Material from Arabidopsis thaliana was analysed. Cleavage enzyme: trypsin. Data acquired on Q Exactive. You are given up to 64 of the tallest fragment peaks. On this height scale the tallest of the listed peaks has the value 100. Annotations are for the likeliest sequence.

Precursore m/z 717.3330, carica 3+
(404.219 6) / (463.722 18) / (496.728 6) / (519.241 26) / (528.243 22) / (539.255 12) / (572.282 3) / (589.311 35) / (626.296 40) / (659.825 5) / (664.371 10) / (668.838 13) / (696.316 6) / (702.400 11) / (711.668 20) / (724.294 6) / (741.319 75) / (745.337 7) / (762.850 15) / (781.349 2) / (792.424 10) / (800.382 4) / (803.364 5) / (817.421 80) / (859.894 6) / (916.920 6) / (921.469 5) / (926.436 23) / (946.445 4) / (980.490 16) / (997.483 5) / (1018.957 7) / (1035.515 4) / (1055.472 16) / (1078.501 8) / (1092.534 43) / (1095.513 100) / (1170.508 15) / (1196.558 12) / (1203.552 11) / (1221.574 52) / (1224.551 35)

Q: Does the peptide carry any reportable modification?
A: Yes. Present: carbamidomethylation on K11.

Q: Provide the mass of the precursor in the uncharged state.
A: 2148.977 Da, calculated as (m/z − 1.00728) × 3.

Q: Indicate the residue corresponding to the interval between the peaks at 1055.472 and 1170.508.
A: Observed difference: 115.036. Matching residue: aspartate (D). Residue mass: 115.027.

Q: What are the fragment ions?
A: b9 = 1095.51, b7 = 817.42, y6 = 741.32, y5 = 626.30, b5 = 589.31, b10 = 1224.55, y8-18^2 = 519.24, y7 = 926.44, y8^2 = 528.24, precursor-17^3 = 711.67, y7^2 = 463.72, y8 = 1055.47, b8 = 980.49, y9 = 1170.51, b12^2 = 762.85, a10 = 1196.56, y4 = 539.26, b6 = 702.40, b9-17 = 1078.50, y6-17 = 724.29, b7-17 = 800.38, b5-17 = 572.28, y12^2 = 781.35

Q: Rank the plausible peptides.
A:
#1 RIGFDLDYDEK[Carbamidomethyl]DSSYNR (0.90)

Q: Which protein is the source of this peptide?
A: Chaperone protein ClpC1, chloroplastic (CLPC1, Q9FI56), residues 771 to 787; it is shared, with other genes numbering 1.

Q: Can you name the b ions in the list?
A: b5, b6, b7, b8, b9, b10 and b12.